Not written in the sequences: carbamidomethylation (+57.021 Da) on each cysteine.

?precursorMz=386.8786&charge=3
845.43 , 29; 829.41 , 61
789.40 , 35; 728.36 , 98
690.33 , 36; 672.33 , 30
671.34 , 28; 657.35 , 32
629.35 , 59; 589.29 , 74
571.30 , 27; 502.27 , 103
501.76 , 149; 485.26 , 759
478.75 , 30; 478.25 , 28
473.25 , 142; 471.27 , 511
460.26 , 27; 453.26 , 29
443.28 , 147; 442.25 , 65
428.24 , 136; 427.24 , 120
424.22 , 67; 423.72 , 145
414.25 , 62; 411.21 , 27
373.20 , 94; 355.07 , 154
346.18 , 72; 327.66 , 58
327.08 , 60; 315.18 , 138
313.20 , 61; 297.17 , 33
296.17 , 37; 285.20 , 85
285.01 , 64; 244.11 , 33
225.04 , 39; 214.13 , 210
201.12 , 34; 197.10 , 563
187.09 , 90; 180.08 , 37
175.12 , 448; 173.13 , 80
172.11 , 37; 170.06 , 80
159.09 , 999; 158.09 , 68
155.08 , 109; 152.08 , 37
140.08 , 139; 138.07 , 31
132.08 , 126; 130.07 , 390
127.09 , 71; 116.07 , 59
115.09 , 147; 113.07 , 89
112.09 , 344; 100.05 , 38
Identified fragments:
175.12 y1 +R
373.20 y6(2+)
423.72 y7(2+) +T
473.25 y8(2+) +V
214.13 b2 +GR
313.20 b3 +V
414.25 b4 +T
471.27 b5 +G
657.35 b6 +W
158.09 y1-17
428.24 y3-17
485.26 y4-17
671.34 y5-17
728.36 y6-17
829.41 y7-17
197.10 b2-17
296.17 b3-17
453.26 b5-18
285.20 a3
629.35 a6
173.13 internal VT-28
201.12 internal VT
244.11 internal GW
112.09 imm. R-17
159.09 imm. W
Candidate sequences: {"GRVTGWGNRR": "high"}
Elemental formula: C48H79N21O13; Monoisotopic mass: 1157.6166 Da; Matched intensity: 62%; Bond coverage: 6 of 9; Residues the ladder does not order: G1-R2, G7-R9

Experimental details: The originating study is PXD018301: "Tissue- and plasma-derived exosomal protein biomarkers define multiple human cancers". Species in the dataset: Homo sapiens and Mus musculus. Conditions of this sample: strain: Pan02 (pancreatic cancer cell line); material: exosomes from cell culture supernatant; extract: sequential ultracentrifugation, tryptic digest. The sample was digested using trypsin. Fragmentation used: HCD.